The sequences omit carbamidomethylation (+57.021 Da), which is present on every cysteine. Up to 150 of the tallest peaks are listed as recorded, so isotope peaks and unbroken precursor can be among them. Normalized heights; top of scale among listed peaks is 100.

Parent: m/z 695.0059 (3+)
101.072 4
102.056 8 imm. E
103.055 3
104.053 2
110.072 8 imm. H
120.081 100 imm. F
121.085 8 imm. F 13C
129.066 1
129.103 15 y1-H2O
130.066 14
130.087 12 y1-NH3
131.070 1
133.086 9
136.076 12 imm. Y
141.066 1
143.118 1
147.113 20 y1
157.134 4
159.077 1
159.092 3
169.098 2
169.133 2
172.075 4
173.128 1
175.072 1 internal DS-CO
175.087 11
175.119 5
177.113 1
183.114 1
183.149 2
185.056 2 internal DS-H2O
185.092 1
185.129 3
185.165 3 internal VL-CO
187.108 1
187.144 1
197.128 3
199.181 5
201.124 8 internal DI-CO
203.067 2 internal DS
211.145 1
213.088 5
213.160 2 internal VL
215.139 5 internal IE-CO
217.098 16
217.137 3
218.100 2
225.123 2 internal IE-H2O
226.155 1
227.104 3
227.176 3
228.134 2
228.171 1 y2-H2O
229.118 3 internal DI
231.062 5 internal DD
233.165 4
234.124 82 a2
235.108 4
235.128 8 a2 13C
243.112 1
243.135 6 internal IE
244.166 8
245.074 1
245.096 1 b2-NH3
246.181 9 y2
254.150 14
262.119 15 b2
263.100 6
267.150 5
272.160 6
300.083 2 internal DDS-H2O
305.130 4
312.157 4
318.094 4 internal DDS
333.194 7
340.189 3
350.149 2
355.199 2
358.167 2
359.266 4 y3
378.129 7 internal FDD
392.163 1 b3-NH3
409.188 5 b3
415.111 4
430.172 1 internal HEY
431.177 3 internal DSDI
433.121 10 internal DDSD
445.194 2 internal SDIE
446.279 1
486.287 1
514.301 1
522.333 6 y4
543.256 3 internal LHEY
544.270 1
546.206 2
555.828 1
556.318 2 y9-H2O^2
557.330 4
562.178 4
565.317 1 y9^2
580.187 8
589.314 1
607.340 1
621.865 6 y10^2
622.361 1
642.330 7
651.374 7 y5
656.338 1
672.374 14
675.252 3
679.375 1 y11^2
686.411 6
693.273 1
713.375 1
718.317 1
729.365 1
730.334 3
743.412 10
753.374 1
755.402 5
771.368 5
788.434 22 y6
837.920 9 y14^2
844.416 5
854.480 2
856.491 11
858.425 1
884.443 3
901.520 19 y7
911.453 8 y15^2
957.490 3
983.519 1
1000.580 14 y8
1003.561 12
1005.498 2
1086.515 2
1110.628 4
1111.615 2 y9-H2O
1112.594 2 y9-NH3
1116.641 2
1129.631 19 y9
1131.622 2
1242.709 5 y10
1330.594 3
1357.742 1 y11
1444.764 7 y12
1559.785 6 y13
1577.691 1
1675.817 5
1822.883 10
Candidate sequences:
- NFFDDSDIEVLHEYLVK: 99%
Mass error: +0.6 ppm | Intensity explained: 59% | Bond coverage: 15 of 16 | Source protein: Chaperone protein DNAJ, putative (Tb09.211.1550, Q38E01) | Neutral mass: 2081.996 Da | Order taken from the database: N1-F2

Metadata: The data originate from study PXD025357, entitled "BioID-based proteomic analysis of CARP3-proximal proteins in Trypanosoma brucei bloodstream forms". Material from Trypanosoma brucei was analysed. The sample: material: cells; time: bloodstream form. Digestion: trypsin. The measurements were made on Q Exactive. Fragment m/z values are singly charged equivalents where a charge could be assigned, and as recorded otherwise.